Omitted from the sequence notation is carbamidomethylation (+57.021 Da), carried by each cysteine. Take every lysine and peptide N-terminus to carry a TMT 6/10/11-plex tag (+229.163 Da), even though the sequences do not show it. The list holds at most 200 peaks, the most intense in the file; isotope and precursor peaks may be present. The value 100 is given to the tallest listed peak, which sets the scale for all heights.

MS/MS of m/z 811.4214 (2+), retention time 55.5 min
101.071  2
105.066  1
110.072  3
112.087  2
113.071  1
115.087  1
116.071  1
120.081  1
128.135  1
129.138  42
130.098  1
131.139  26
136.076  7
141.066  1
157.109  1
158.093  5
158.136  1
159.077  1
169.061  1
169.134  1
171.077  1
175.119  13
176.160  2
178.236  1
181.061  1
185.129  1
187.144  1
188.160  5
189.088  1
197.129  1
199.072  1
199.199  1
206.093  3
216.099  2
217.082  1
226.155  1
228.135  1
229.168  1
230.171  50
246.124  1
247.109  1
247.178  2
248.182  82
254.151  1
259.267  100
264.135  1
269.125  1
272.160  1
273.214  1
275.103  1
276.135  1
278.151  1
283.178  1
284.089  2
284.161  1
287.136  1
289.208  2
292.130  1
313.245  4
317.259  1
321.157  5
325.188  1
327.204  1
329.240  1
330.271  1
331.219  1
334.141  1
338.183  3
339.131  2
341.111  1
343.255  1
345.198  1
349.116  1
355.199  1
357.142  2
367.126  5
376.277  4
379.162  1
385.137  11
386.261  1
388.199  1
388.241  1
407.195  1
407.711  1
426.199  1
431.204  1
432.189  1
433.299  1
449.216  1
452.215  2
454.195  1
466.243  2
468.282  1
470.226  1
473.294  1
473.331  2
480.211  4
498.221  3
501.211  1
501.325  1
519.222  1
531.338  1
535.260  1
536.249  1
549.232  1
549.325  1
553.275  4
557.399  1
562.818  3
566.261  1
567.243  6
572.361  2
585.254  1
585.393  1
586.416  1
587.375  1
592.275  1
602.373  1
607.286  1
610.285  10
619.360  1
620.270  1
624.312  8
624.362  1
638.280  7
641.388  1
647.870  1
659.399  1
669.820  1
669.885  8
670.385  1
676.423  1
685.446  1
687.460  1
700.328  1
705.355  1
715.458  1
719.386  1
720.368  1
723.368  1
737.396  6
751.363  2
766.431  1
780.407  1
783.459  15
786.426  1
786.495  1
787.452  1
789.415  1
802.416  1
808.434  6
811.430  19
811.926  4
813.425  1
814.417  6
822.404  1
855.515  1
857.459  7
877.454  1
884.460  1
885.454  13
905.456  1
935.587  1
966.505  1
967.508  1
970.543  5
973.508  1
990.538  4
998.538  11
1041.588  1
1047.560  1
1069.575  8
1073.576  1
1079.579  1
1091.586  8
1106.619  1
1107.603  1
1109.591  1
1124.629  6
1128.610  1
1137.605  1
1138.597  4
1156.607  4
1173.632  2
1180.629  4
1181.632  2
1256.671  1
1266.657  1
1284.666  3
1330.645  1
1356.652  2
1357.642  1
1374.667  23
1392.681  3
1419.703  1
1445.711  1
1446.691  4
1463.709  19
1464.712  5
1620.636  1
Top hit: Q[Ammonia-loss]GDTLSAIASQYR (more likely than not, 70%)
Neutral mass: 1620.828 Da
Peak identities:
175.119,y(1) +R
338.183,y(2) +Y
466.243,y(3) +Q
553.275,y(4) +S
624.312,y(5) +A
737.396,y(6) +I
808.434,y(7) +A
1109.591,y(10) +TLS
814.417,b(6)
885.454,b(7) +A
998.538,b(8) +I
1069.575,b(9) +A
1156.607,b(10) +S
1284.666,b(11) +Q
157.109,y(1)-H2O
158.093,y(1)-NH3
321.157,y(2)-NH3
449.216,y(3)-NH3
535.260,y(4)-H2O
536.249,y(4)-NH3
607.286,y(5)-NH3
719.386,y(6)-H2O
720.368,y(6)-NH3
877.454,y(8)-H2O
990.538,y(9)-H2O
1091.586,y(10)-H2O
1138.597,b(10)-H2O
1266.657,b(11)-H2O
786.426,a(6)
857.459,a(7)
970.543,a(8)
1041.588,a(9)
1128.610,a(10)
1256.671,a(11)
802.416,precursor-H2O^2+
811.430,precursor^2+
254.151,int. LSA-H2O
269.125,int. ASQ-H2O
272.160,int. LSA
287.136,int. ASQ
379.162,int. SQY
101.071,immonium Q
112.087,immonium R-NH3
136.076,immonium Y
230.171,tag ion
128.135,reporter
129.138,reporter
131.139,reporter
811.926,precursor^2+ 13C

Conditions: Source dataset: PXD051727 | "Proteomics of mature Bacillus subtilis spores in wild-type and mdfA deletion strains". Biological source: Bacillus subtilis PY79. Proteins were subjected to digestion with trypsin. Instrument of acquisition: Orbitrap Fusion.